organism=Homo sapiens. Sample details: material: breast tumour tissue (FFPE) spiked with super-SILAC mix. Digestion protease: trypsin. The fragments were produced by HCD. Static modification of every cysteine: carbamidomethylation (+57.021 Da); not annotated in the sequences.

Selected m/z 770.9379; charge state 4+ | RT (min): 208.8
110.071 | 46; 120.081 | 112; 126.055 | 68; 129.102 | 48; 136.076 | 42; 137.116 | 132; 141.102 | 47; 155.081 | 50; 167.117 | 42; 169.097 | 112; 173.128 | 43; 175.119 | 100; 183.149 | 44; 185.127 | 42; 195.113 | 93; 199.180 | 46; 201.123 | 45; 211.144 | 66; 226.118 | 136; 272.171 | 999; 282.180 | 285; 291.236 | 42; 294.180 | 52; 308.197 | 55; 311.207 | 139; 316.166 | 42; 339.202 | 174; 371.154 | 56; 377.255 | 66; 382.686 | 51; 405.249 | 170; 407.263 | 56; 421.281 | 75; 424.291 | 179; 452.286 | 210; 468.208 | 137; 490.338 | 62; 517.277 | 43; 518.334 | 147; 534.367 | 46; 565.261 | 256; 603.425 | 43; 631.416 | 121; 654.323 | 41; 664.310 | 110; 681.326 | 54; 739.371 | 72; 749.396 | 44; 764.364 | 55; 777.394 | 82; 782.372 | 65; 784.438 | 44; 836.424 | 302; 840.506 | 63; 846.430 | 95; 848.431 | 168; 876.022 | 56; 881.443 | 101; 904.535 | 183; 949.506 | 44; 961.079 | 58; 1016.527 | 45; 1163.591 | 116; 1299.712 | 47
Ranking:
- GPALLPPPPQM[+15.9949]LAPAFPPPLLLPPPTGDPR [highly likely]
Modifications: oxidation on M11
Monoisotopic mass: 3079.6933 Da
Mass error: +9.5 ppm
Species: Homo sapiens
Fragment ions: 175.119 y1, 272.171 y2, 739.371 y7, 836.424 y8, 949.506 y9, 155.081 b2, 226.118 b3, 339.202 b4, 452.286 b5, 1299.712 b13, 311.207 a4, 424.291 a5, 282.180 int PAL, 308.197 int LPP, 316.166 int PAF, 371.154 int PTGD, 405.249 int LPPP, 421.281 int LLPP, 468.208 int PPTGD, 517.277 int PPPPQ, 518.334 int PPPLL, 534.367 int PPLLL, 565.261 int PPPTGD, 631.416 int PPPLLL, 654.323 int PPQM[+15.9949]LA, 664.310 int PPPPQM[+15.9949], 120.081 imm. F